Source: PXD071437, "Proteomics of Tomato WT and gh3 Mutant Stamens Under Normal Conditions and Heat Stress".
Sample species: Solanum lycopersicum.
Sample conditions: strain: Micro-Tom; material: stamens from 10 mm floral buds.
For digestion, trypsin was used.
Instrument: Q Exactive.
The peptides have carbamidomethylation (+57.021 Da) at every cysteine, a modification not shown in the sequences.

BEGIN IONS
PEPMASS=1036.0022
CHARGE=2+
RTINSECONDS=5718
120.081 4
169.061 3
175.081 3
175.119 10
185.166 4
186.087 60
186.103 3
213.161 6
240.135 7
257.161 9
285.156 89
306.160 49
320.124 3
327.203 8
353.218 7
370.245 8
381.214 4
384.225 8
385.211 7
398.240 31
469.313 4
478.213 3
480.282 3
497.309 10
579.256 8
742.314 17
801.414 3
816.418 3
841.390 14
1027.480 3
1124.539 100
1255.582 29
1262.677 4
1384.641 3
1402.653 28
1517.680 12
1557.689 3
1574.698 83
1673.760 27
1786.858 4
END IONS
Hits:
1) ANVLVGDFMPSVVYTGDMR | 0.99
Modified residues: none
Elemental formula: C91H143N23O28S2
Precursor mass error: -0.8 ppm
Matched intensity: 95%
From protein: Fatty acid hydroperoxide lyase, chloroplastic (HPL, K4CF70)
Position in protein: 98-116
Neutral mass: 2069.990 Da
Peak annotations: {"y(1)": 175.119, "y(2)": 306.160, "y(4)": 478.213, "y(5)": 579.256, "y(6)": 742.314, "y(7)": 841.390, "y(9)": 1027.480, "y(10)": 1124.539, "y(11)": 1255.582, "y(12)": 1402.653, "y(13)": 1517.680, "y(14)": 1574.698, "y(15)": 1673.760, "y(16)": 1786.858, "b(2)": 186.087, "b(3)": 285.156, "b(4)": 398.240, "b(5)": 497.309, "b(8)": 816.418, "y(12)-18": 1384.641, "y(14)-17": 1557.689, "b(2)-17": 169.061, "b(4)-17": 381.214, "b(5)-17": 480.282, "a(3)": 257.161, "a(4)": 370.245, "a(5)": 469.313, "int VL-28": 185.166, "int VL": 213.161, "int GDF": 320.124, "int NVL": 327.203, "int LVGD": 385.211, "Imm-F": 120.081}